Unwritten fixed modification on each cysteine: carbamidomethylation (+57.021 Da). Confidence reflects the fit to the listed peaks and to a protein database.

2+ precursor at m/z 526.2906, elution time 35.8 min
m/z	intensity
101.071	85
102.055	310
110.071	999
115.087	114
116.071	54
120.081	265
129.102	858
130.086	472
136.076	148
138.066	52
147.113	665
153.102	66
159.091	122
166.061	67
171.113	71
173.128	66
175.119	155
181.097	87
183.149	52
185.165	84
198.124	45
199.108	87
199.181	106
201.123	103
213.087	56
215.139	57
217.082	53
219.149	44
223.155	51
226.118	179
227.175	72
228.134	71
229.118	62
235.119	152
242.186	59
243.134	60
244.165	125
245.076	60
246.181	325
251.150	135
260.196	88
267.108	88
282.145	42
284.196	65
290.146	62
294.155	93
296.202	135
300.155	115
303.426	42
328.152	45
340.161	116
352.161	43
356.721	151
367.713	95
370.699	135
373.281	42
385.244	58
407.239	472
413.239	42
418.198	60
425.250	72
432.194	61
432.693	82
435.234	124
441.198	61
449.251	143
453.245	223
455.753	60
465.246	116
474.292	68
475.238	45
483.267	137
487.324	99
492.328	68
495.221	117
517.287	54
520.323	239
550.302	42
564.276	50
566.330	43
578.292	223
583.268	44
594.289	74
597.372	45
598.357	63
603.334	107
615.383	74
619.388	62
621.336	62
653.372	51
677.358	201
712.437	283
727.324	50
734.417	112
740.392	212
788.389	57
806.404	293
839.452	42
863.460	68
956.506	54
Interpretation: [Formyl]-IGLHEVEVK (0.85)
Mods: formylation on the N-terminus | Elemental formula: C47H78N12O15 | Calculated mass: 1050.5710 Da | Precursor error: -4.1 ppm | Share of listed intensity explained: 46% | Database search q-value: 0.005 | Protein: Complement C3 (C3, Q2UVX4) | Species: Bos taurus
Peak assignments: 147.113 y1+; 246.181 y2+; 474.292 y4+; 603.334 y5+; 740.392 y6+; 370.699 y6++; 455.753 y8++; 199.108 b2+; 449.251 b4+; 578.292 b5+; 677.358 b6+; 806.404 b7+; 453.245 b8++; 129.102 y1-H2O+; 130.086 y1-NH3+; 181.097 b2-H2O+; 788.389 b7-H2O+; 171.113 a2+; 284.196 a3+; 550.302 a5+; 517.287 p-H2O++; 495.221 int(HEVE); 102.055 E immonium; 110.071 H immonium

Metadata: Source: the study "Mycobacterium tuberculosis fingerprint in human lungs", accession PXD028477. Species in the dataset: Homo sapiens and Mycobacterium tuberculosis H37Rv. Conditions of this sample: material: exhaled breath condensate; extract: total protein, trypsin digest. Enzymatic digestion was performed using trypsin. MS used: Q Exactive HF-X.